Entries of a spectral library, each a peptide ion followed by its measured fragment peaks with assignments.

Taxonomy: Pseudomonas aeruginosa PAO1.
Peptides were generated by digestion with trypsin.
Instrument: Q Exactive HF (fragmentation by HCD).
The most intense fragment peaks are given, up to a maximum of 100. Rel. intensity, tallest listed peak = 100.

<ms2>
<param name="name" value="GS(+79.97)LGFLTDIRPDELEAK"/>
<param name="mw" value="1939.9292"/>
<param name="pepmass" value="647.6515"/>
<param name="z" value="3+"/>
<mass_to_charge>110.071 110.096 120.081 127.050 129.102 130.065 130.086 136.062 136.075 143.117 147.113 155.118 159.092 171.113 175.118 177.102 183.112 200.139 201.123 212.139 218.137 218.149 225.026 229.118 233.128 240.134 243.134 246.155 261.123 269.160 297.155 342.180 348.069 375.198 389.180 416.228 444.223 460.276 462.244 474.267 480.253 488.265 488.766 529.313 535.795 555.229 557.307 561.313 587.351 589.315 593.306 595.976 600.647 608.987 614.990 638.246 643.831 658.357 689.371 690.377 700.374 703.308 715.410 736.223 749.388 751.330 752.337 755.370 773.381 773.908 793.415 801.400 802.418 807.408 813.414 853.441 858.963 864.962 866.355 867.360 878.468 879.470 907.468 924.474 931.527 940.469 964.332 965.335 975.523 976.524 1015.518 1069.513 1070.570 1137.437 1140.556 1182.595 1253.652 1257.645 1386.687 1457.724</mass_to_charge>
<I>2 3 9 3 8 2 4 5 8 1 10 2 3 2 4 1 2 2 2 58 1 20 1 4 6 25 1 3 2 8 7 2 2 2 2 14 14 3 2 8 2 2 3 4 50 2 9 2 9 3 5 1 1 5 60 3 25 1 6 7 41 1 8 2 2 1 2 3 5 25 3 4 100 2 2 4 4 1 5 7 2 2 1 1 1 2 2 2 5 6 1 3 1 1 1 2 2 1 4 3</I>
<ion>"" "" "imm(F)" "b2-98" "y1-18" "" "y1-17" "" "" "int. LG-28" "y1" "" "" "int. LG" "" "" "" "y2-18" "y2-17" "" "" "y2" "b2" "int. DI" "" "b3-98" "int. EL" "" "" "" "b4-98" "" "" "" "" "" "b5-98" "y4" "" "" "" "" "" "" "y9^2" "" "b6-98" "" "" "y5" "y10^2" "" "" "" "precursor-98^3" "" "y11^2" "b7-98" "" "" "y12^2" "" "" "" "" "" "" "" "b8-98" "y13^2" "y14-18^2" "y7" "y14^2" "" "b15-98^2" "" "y15^2" "" "" "" "" "" "" "" "" "y8-17" "" "" "" "" "" "" "" "" "" "" "" "" "" ""</ion>
</ms2>
Certainty: 0.99

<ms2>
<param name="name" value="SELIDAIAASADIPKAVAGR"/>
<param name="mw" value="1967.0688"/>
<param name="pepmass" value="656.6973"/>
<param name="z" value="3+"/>
<mass_to_charge>110.071 120.081 120.513 126.055 129.102 130.086 136.062 136.075 154.050 157.133 159.076 171.076 175.119 185.128 187.071 189.087 199.180 201.123 212.103 217.081 226.082 227.175 229.118 232.140 243.133 256.165 272.160 274.103 285.144 300.155 302.170 303.177 312.155 325.187 329.145 330.165 330.191 342.202 345.140 349.719 367.234 371.192 385.136 385.245 387.188 402.246 403.145 406.261 413.239 415.254 416.176 427.182 440.212 442.229 443.254 458.225 463.772 473.281 484.276 498.219 499.293 511.251 516.230 526.325 529.259 540.264 542.808 555.313 558.277 569.324 578.327 582.288 600.299 601.375 604.839 611.301 613.845 628.342 629.308 636.815 642.348 670.388 672.334 681.406 698.430 698.508 705.907 715.326 754.416 763.419 811.516 819.961 828.406 838.413 876.503 926.539 997.578 1084.610 1155.646 1226.683</mass_to_charge>
<I>2 4 2 3 3 2 3 6 5 5 3 5 2 5 5 30 17 3 3 100 2 7 4 2 2 5 2 3 2 24 3 6 4 2 4 70 2 10 3 3 2 13 2 4 2 4 2 2 12 4 7 2 2 7 5 2 2 5 3 3 4 3 6 2 6 3 17 3 4 2 30 3 3 2 3 3 65 3 6 2 2 30 4 2 59 2 24 4 4 76 15 33 4 2 11 19 17 30 22 25</I>
<ion>"" "" "" "" "" "" "" "" "" "int. AI-28" "int. AS" "" "y1" "int. AI" "int. DA" "a2" "int. LI-28" "int. ID-28" "" "b2" "" "int. LI" "int. ID" "y2" "int. EL" "int. AIA" "" "int. SAD" "" "int. IDA" "a3" "y3" "b3-18" "" "" "b3" "" "int. LID" "int. ASAD" "y7^2" "" "int. DAIA" "" "" "int. SADI" "y4" "" "y8^2" "int. LIDA" "a4" "" "" "" "" "b4" "" "y9^2" "y5" "" "" "y10^2" "" "" "" "" "b5-18" "y11^2" "" "b5" "y12-18^2" "y12^2" "" "" "y6" "y13-18^2" "b6-18" "y13^2" "" "b6" "" "" "y14^2" "" "y7-17" "y7" "" "y15^2" "" "y16-18^2" "y16^2" "y8" "y17^2" "" "" "y18^2" "y9" "y10" "y11" "y12" "y13"</ion>
</ms2>
Certainty: 0.99